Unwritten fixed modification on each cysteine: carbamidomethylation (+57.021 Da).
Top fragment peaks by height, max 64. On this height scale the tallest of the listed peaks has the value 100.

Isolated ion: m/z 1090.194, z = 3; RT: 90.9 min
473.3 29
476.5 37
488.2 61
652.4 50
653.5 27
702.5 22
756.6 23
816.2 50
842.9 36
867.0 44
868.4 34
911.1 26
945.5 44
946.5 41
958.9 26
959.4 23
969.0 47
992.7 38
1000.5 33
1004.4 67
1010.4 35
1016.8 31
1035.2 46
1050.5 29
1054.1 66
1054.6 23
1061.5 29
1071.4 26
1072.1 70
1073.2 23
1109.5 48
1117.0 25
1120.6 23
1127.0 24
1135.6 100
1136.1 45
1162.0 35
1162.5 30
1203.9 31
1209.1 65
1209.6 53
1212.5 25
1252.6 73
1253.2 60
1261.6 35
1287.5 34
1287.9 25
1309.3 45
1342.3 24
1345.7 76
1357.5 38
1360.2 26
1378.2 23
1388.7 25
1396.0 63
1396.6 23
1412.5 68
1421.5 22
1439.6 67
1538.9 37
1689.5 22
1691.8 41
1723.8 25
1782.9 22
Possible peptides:
1) MGTTSTGESFYVAPVAVASSTDPVSHNVVTTR - 0.90
Modifications: none; Chemical formula: C140H222N38O50S; Source protein: Uncharacterized protein (AB1Y20_016854, A0AB34ICA1); Stretches of unproven order: M1-T4, G7-E8, P14-S19, S20-D22, P23-V28, V29-R32
Annotated peaks:
473.3 29 unassigned
476.5 37 y4
488.2 61 unassigned
652.4 50 unassigned
653.5 27 unassigned
702.5 22 unassigned
756.6 23 unassigned
816.2 50 unassigned
842.9 36 unassigned
867.0 44 unassigned
868.4 34 unassigned
911.1 26 unassigned
945.5 44 unassigned
946.5 41 unassigned
958.9 26 unassigned
959.4 23 unassigned
969.0 47 y19++
992.7 38 unassigned
1000.5 33 unassigned
1004.4 67 y20++
1010.4 35 unassigned
1016.8 31 unassigned
1035.2 46 unassigned
1050.5 29 unassigned
1054.1 66 y21++
1054.6 23 unassigned
1061.5 29 unassigned
1071.4 26 b22-H2O++
1072.1 70 unassigned
1073.2 23 unassigned
1109.5 48 y10
1117.0 25 unassigned
1120.6 23 unassigned
1127.0 24 unassigned
1135.6 100 y22++
1136.1 45 unassigned
1162.0 35 unassigned
1162.5 30 b11
1203.9 31 unassigned
1209.1 65 y23++
1209.6 53 unassigned
1212.5 25 unassigned
1252.6 73 y24++
1253.2 60 unassigned
1261.6 35 b12
1287.5 34 unassigned
1287.9 25 unassigned
1309.3 45 unassigned
1342.3 24 unassigned
1345.7 76 y26++
1357.5 38 unassigned
1360.2 26 unassigned
1378.2 23 unassigned
1388.7 25 unassigned
1396.0 63 y27++
1396.6 23 unassigned
1412.5 68 y13
1421.5 22 unassigned
1439.6 67 y28++
1538.9 37 unassigned
1689.5 22 unassigned
1691.8 41 unassigned
1723.8 25 y17-NH3
1782.9 22 unassigned

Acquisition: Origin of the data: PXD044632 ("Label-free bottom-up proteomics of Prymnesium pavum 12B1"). Sample source (organism): Prymnesium parvum. Sample details: strain: 12B1; material: lyophilized cell pellet; extract: tryptic peptides (urea/SDS lysate). The proteins had been digested by trypsin. Instrument: Orbitrap Fusion (fragmentation by CID). Low-resolution MS/MS; allow 0.5 m/z on fragment masses.